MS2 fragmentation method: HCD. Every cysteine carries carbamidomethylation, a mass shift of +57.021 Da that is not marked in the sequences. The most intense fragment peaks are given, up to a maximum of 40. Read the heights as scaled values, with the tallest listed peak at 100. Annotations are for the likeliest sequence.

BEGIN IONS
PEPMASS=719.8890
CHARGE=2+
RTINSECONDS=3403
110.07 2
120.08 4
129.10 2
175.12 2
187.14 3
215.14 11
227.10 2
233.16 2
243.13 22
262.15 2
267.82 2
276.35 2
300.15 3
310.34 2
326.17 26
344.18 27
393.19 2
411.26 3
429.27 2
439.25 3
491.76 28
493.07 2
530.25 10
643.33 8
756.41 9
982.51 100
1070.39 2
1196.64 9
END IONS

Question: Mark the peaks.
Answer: {"y1 +R": 175.12, "y2 +S": 262.15, "y3 +M": 393.19, "y4 +H": 530.25, "y5 +L": 643.33, "y6 +L": 756.41, "y8 +PE": 982.51, "y8^2+": 491.76, "y10 +TL": 1196.64, "b2 +LE": 243.13, "b3 +T": 344.18, "b3-H2O": 326.17, "b4-H2O": 439.25, "a2": 215.14, "int PE": 227.10, "imm. H": 110.07}

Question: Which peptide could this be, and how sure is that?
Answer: LETLPELLHMSR
Estimated probability: 0.99

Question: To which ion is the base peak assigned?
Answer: For m/z 982.51, the assignment is y8: the last 8 residues (PELLHMSR), charge 1+.

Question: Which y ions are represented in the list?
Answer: y1, y2, y3, y4, y5, y6, y8 and y10.

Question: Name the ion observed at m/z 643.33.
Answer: m/z 643.33 is assigned as y5, that is, the last 5 residues (LHMSR), charge 1+.

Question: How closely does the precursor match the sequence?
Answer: The theoretical m/z is 719.8898, which gives an error of -1.1 ppm.